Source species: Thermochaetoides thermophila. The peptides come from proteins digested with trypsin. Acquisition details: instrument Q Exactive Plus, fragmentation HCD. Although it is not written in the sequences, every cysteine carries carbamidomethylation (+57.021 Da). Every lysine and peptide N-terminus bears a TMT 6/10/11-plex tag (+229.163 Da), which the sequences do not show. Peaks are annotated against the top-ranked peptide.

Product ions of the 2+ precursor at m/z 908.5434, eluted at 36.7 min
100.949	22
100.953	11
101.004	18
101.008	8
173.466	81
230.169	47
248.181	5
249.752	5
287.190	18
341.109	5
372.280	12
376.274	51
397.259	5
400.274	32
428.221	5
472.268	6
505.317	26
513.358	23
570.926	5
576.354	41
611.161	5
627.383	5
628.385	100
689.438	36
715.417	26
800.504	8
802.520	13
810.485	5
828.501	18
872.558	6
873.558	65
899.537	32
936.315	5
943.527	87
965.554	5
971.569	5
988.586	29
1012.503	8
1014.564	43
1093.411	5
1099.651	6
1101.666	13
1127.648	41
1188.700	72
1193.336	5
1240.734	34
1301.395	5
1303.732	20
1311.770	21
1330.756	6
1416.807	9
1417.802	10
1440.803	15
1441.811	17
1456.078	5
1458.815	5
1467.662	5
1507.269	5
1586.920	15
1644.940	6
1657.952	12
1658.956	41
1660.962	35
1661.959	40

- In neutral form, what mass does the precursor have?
  From (m/z − 1.00728) × 2 we get 1815.072 Da.

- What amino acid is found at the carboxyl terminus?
  Lysine [K].

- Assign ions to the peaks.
  intact tag 230.169 | b(1) 287.190 | a(2) 372.280 | y(1) 376.274 | b(2) 400.274 | y(2) 505.317 | b(3) 513.358 | y(3) 576.354 | b(4) 628.385 | y(4) 689.438 | b(5) 715.417 | a(6) 800.504 | y(5) 802.520 | b(6)-H2O 810.485 | b(6) 828.501 | y(6) 873.558 | prec-H2O^2 899.537 | b(7) 943.527 | y(7) 988.586 | b(8) 1014.564 | a(9) 1099.651 | y(8) 1101.666 | b(9) 1127.648 | y(9) 1188.700 | b(10) 1240.734 | y(10) 1303.732 | b(11) 1311.770 | y(11) 1416.807 | y(11) iso1 1417.802 | b(12) 1440.803 | b(12) iso1 1441.811

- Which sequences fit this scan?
  GLLDSIDALLAEK
Reliability: 99%

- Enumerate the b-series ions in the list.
  b1, b2, b3, b4, b5, b6, b7, b8, b9, b10, b11 and b12.